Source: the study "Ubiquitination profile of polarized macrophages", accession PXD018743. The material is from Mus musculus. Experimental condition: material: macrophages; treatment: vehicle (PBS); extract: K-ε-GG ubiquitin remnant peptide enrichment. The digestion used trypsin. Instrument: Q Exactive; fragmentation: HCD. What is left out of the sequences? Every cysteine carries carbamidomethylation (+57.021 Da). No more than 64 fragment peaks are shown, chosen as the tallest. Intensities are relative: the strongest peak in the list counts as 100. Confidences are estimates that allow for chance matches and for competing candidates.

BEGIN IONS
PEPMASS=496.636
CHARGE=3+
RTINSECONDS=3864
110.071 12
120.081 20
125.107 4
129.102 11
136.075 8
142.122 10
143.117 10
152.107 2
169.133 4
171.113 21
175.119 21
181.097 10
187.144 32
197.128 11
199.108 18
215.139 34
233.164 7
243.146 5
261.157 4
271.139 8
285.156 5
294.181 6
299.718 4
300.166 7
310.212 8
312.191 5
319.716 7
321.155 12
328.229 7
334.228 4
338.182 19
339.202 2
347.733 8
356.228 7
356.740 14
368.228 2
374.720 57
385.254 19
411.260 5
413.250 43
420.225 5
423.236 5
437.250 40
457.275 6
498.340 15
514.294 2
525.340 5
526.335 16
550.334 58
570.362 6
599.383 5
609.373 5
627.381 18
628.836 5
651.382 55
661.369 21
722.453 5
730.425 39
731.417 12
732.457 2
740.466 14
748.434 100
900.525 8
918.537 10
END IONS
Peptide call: LTLK(gg)GIPTLVYR
How sure: 0.99
Other candidates: none close
Formula: C69H118N18O18
Cleavages seen: 9 of 11
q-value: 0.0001
Precursor neutral mass: 1486.886 Da
Order not shown by the fragments: L1-T2, L3-K4
Interpreted peaks: 136.08 (imm Y), 143.12 (internal GI-CO), 171.11 (internal GI), 175.12 (y1), 181.10 (internal PT-H2O), 187.14 (a2), 197.13 (b2-H2O), 199.11 (internal PT), 215.14 (b2), 294.18 (internal IPT-H2O), 300.17 (internal K(gg)G), 310.21 (b3-H2O), 312.19 (internal IPT), 321.16 (y2-NH3), 338.18 (y2), 356.23 (internal LK(gg)), 374.72 (y6 2+), 411.26 (internal PTLV), 413.25 (internal LK(gg)G), 420.23 (y3-NH3), 437.25 (y3), 457.28 (internal TLK(gg)), 526.34 (internal LK(gg)GI), 550.33 (y4), 570.36 (b4), 599.38 (a5), 609.37 (b5-H2O), 627.38 (b5), 651.38 (y5), 722.45 (b6-H2O), 730.43 (y6-H2O), 740.47 (b6), 748.43 (y6), 900.53 (y8-H2O), 918.54 (y8)